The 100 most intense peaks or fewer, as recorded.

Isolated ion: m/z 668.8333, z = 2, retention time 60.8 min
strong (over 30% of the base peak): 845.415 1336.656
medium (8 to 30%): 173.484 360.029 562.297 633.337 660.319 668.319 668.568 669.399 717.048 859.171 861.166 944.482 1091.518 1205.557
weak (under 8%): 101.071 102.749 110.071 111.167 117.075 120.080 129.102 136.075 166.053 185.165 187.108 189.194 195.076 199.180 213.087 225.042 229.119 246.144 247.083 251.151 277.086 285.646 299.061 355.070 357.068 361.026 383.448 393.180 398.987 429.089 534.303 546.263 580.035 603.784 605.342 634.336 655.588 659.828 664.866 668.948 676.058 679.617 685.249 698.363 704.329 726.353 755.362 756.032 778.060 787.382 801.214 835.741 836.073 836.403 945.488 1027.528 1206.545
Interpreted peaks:
246.144: y2 +NL
393.180: y3 +M[Oxidation]
704.329: y6 +PDV
562.297: b4
633.337: b5 +A
845.415: b7 +PD
944.482: b8 +V
1091.518: b9 +M[Oxidation]
546.263: b9++
1205.557: b10 +N
229.119: y2-NH3
534.303: a4
605.342: a5
659.828: parent-H2O++
660.319: parent-NH3++
1336.656: parent
136.075: immonium Y
634.336: b5 isotope
945.488: b8 isotope
Candidate: RIYEAPDVM[Oxidation]NL
Confidence: confident, 99%
Elemental formula: C58H93N15O19S
Calculated monoisotopic mass: 1335.6493 Da
Precursor error: +2.1 ppm
Share of listed intensity explained: 54%
Organism: Homo sapiens

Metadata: The specimen is from Homo sapiens. Experimental condition: run type: fraction series; strain: SK-N-MC expressing HLA-A*02:01; material: cells; health: Ewing sarcoma; treatment: untreated; extract: HLA class I peptides (bb7.2 immunoprecipitation); fraction: 5. Digestion protocol: none (no protease). The instrument used was Orbitrap Fusion.